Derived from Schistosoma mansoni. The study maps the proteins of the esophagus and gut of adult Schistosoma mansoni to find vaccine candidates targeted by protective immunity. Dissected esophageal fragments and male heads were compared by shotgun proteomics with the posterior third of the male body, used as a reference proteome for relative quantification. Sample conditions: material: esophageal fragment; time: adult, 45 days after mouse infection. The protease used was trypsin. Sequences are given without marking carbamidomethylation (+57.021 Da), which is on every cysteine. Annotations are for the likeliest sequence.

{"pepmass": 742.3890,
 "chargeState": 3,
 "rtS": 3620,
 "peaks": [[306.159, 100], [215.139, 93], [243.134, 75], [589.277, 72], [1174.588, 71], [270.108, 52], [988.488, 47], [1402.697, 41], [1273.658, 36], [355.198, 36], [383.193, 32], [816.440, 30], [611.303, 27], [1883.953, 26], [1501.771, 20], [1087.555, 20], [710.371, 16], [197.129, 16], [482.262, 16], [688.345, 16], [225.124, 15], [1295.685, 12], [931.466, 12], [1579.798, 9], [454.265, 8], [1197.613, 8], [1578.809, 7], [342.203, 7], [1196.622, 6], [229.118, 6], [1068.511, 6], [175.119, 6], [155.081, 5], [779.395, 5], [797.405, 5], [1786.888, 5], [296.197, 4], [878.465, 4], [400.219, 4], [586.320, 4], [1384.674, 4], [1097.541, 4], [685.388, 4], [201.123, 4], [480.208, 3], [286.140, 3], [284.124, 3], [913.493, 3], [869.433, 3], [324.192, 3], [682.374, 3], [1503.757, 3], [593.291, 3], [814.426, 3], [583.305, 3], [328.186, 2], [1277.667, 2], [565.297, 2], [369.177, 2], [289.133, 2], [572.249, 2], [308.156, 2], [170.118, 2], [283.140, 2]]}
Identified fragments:
155.081,int PG
175.119,y1
197.129,int VP
201.123,int DI-28
215.139,a2
225.124,b2-18
229.118,int DI
243.134,b2
270.108,int PGD
284.124,int PAD
286.140,y5-18^2+
289.133,y2-17
306.159,y2
324.192,b3-18
328.186,int DIV
342.203,b3
369.177,int VPGD
383.193,int PGDI
400.219,int VGDK
482.262,int PGDIV
572.249,y5-17
583.305,a6
589.277,y5
593.291,b6-18
611.303,b6
688.345,y6
816.440,y7
931.466,y8
988.488,y9
1087.555,y10
1174.588,y11
1273.658,y12
1402.697,y13
1501.771,y14
1786.888,y17
1883.953,y18
Matches: {"ELVPGDIVEVSVGDKVPADMR": "99%"}
Modified residues: none | Molecular formula: C96H161N25O33S | Theoretical neutral mass: 2224.1409 Da | Matched intensity: 84% | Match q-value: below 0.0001 | Order not shown by the fragments: E1-L2, G5-D6, P17-D19